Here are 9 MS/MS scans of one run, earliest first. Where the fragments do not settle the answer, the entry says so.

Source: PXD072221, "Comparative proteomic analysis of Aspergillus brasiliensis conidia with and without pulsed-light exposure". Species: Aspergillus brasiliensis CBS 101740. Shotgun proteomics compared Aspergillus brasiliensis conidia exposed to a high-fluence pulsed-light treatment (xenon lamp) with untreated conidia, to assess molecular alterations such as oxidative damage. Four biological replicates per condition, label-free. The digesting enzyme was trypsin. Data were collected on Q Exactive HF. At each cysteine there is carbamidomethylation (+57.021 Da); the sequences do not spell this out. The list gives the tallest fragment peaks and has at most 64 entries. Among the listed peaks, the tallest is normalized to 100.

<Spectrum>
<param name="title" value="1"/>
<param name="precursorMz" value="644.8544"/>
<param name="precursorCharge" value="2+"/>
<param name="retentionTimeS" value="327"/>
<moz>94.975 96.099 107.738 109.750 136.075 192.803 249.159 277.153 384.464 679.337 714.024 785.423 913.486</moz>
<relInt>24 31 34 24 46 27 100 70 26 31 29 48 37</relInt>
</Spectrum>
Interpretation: YIVQATGHSGKK, probability 90%
Precursor error: +0.6 ppm; From protein: FAD/NAD(P)-binding domain-containing protein (ASPBRDRAFT_30847, A0A1L9UHM4)
Assigned peaks: [(249.159, "a2"), (277.153, "b2"), (785.423, "y8"), (136.075, "imm(Y)"), (913.486, "y9")]

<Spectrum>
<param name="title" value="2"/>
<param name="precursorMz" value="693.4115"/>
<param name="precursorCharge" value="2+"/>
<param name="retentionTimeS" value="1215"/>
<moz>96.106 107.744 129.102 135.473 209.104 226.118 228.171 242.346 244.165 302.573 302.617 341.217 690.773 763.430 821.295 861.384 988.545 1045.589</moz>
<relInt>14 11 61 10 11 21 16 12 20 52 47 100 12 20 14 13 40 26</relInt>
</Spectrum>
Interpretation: GIVKPQPEPVPPK, probability 90%
Precursor error: +0.4 ppm; From protein: ATP citrate synthase (ASPBRDRAFT_113236, A0A1L9V0Q9)
Assigned peaks: [(341.217, "y3"), (129.102, "y1-H2O"), (988.545, "y9"), (1045.589, "b10"), (226.118, "PQ internal"), (763.430, "y7"), (244.165, "y2"), (228.171, "VK internal")]

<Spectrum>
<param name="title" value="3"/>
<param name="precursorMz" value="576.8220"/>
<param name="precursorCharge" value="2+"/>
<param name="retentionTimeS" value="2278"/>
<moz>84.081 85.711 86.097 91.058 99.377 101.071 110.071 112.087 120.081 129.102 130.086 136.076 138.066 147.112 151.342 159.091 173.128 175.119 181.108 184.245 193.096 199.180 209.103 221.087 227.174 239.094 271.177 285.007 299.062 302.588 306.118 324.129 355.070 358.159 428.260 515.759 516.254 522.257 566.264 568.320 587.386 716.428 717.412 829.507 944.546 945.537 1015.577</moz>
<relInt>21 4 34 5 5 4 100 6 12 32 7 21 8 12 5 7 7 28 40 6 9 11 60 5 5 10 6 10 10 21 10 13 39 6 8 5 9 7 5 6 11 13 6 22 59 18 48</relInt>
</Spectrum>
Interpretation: HADLEVSIIR, probability 99%
Precursor error: -0.4 ppm; From protein: PWWP domain-containing protein (ASPBRDRAFT_30009, A0A1L9UIT6)
Assigned peaks: [(110.071, "imm(H)"), (209.103, "b2"), (944.546, "y8"), (1015.577, "y9"), (181.108, "a2"), (86.097, "imm(L/I)"), (175.119, "y1"), (829.507, "y7"), (324.129, "b3"), (716.428, "y6"), (587.386, "y5"), (199.180, "II-CO internal"), (306.118, "b3-H2O"), (271.177, "y2-NH3"), (112.087, "imm(R-NH3)"), (358.159, "DLE internal"), (227.174, "II internal")]

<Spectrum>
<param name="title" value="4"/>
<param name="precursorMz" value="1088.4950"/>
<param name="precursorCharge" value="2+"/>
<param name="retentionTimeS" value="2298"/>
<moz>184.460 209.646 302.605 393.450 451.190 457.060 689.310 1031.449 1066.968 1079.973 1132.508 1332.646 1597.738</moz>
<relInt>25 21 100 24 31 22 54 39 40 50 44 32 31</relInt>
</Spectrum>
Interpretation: TPDHETYTVTGAVDGAADEAR, probability 60%
Assigned peaks: [(689.310, "y7"), (1079.973, "prec-NH3++"), (1132.508, "y12"), (1332.646, "y14"), (451.190, "b4"), (1597.738, "b16-H2O")]

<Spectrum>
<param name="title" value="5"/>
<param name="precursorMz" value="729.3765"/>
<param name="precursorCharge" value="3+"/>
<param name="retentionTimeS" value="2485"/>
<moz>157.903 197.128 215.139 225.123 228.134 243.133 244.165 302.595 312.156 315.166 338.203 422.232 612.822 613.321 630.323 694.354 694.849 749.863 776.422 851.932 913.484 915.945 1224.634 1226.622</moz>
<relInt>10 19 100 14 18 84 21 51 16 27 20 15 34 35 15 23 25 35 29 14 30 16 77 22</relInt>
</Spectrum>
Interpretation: ELIESVQYPVDHPEKFQK, probability 90%
Precursor error: +1.0 ppm; From protein: Cell division control protein 48 (ASPBRDRAFT_59151, A0A1L9U660)
Assigned peaks: [(215.139, "a2"), (243.133, "b2"), (1224.634, "y10"), (749.863, "y12-NH3++"), (613.321, "y10++ isotope"), (612.822, "y10++"), (913.484, "y7"), (776.422, "y6"), (315.166, "SVQ internal"), (694.354, "y11++"), (338.203, "b3-H2O"), (197.128, "PV internal"), (228.134, "VQ internal"), (312.156, "PVD internal"), (915.945, "y15++"), (422.232, "y3"), (630.323, "PEKFQ internal"), (225.123, "b2-H2O")]

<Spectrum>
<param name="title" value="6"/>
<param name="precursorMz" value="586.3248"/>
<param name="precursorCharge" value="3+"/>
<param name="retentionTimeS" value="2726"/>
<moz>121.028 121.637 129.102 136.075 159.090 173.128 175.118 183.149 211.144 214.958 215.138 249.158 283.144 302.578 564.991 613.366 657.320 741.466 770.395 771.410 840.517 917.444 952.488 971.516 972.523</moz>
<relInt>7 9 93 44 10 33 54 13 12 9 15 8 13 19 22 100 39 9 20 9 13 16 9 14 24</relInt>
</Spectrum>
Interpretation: REELEIM[Oxidation]VKPLLDR, probability 90%
Precursor error: -1.6 ppm; From protein: Uncharacterized protein (ASPBRDRAFT_671211, A0A1L9UPN0)
Assigned peaks: [(613.366, "y5"), (175.118, "y1"), (657.320, "b5"), (564.991, "prec-CH4SO+++"), (770.395, "b6"), (917.444, "b7"), (840.517, "y7"), (183.149, "PL-CO internal"), (211.144, "PL internal"), (741.466, "y6")]

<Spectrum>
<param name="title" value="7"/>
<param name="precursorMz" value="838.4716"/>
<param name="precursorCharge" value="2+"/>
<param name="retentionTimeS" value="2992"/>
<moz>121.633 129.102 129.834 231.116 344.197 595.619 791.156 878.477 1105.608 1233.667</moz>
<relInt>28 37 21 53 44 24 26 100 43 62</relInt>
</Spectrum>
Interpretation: MVLVGAGGIPHEQLVR, probability 90%
Precursor error: +2.8 ppm; From protein: mitochondrial processing peptidase (ASPBRDRAFT_52481, A0A1L9URW4)
Assigned peaks: [(878.477, "y7"), (1233.667, "y12"), (231.116, "b2"), (344.197, "b3"), (1105.608, "y10")]

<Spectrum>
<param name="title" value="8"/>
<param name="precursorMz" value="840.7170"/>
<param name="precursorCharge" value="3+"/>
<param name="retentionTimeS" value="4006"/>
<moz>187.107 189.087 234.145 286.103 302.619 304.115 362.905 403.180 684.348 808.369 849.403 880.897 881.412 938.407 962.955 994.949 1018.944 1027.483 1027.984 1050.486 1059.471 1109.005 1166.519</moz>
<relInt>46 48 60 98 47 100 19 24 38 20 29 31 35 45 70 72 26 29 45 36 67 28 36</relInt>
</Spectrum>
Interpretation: STDVEIDYDDIRATLDTM[Oxidation]SESK, probability 90%
Precursor error: +2.8 ppm; From protein: Nephrocystin 3-like N-terminal domain-containing protein (ASPBRDRAFT_211648, A0A1L9U3L0)
Assigned peaks: [(304.115, "b3"), (286.103, "b3-H2O"), (994.949, "y17++"), (962.955, "y17-CH4SO++"), (1059.471, "y18++"), (234.145, "y2"), (189.087, "b2"), (938.407, "y16++"), (684.348, "y12++"), (1166.519, "y20++"), (880.897, "y15++"), (1109.005, "y19++"), (403.180, "b4")]

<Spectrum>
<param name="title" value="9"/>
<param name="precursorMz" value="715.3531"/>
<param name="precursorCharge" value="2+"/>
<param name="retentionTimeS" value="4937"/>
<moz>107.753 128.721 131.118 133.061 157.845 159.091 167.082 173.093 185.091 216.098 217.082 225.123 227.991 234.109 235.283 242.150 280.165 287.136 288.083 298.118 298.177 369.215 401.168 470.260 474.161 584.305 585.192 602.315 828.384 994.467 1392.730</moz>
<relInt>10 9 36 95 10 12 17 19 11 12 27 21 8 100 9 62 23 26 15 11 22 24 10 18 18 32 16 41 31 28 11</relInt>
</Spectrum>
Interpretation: IQWDGDLPSLATN, probability 90%
Precursor error: +2.2 ppm; From protein: linoleate 8R-lipoxygenase (ASPBRDRAFT_127895, A0A1L9UH05)
Assigned peaks: [(234.109, "y2"), (133.061, "y1"), (242.150, "b2"), (602.315, "y6"), (584.305, "y6-H2O"), (828.384, "b7"), (994.467, "b9-H2O"), (217.082, "y2-NH3"), (287.136, "y3-H2O"), (369.215, "PSLA internal"), (280.165, "LPS-H2O internal"), (298.177, "LPS internal"), (225.123, "b2-NH3"), (173.093, "AT internal"), (474.161, "WDGD internal"), (470.260, "PSLAT internal"), (167.082, "PS-H2O internal"), (288.083, "DGD internal"), (216.098, "y2-H2O"), (159.091, "imm(W)"), (185.091, "PS internal"), (401.168, "DGDL internal")]